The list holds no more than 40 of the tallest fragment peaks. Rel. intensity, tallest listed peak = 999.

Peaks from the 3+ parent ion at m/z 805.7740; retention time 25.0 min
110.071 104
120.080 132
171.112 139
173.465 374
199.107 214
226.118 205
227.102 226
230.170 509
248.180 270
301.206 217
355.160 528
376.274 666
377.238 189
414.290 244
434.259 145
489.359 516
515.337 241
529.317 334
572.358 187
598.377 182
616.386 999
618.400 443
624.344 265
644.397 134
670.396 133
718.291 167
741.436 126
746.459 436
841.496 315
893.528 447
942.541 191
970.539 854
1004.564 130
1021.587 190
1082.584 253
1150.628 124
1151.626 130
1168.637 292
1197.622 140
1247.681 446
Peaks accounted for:
120.080  imm(F)
171.112  internal TP-CO
199.107  internal TP
226.118  internal PQ
227.102  internal EP
230.170  cleaved tag
301.206  b(1)
355.160  internal PQE
376.274  y(1)
414.290  b(2)
489.359  y(2)
515.337  b(3)
598.377  b(4)-H2O
616.386  b(4)
618.400  y(3)
624.344  y(8)^2
746.459  y(4)
841.496  b(6)
893.528  y(5)
942.541  a(7)
970.539  b(7)
1004.564  y(6)-NH3
1021.587  y(6)
1150.628  y(7)
1151.626  y(7) 13C
1168.637  b(9)
1247.681  y(8)
Peptide: (tmt)-AITTPQEPTPEQFQELK(tmt), probability 99%
Modified residues: a TMT 6/10/11-plex tag on the N-terminus and a TMT 6/10/11-plex tag on K17
Molecular formula: C103[13C]8H177N23[15N]2O34
Calculated mass: 2414.3099 Da
Explained intensity: 78%
Backbone bonds with an ion: 14 of 16
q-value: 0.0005
Source protein: UDP-N-acetylglucosamine diphosphorylase (CTHT_0058610, G0SCW5)
Order not fixed by the main ion series: P5-Q6, P8-T9

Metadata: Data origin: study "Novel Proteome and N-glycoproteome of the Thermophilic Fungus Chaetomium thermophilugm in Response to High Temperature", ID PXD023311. The specimen is from Thermochaetoides thermophila. Sample details: strain: CGMCC 3.17990; material: mycelium; medium: CCM medium; time: 3 days growth; temperature: 30, 50 and 55 °C mixed in one TMT set; fraction: 12. Cleaved with trypsin. Run on Q Exactive Plus, fragmented with HCD.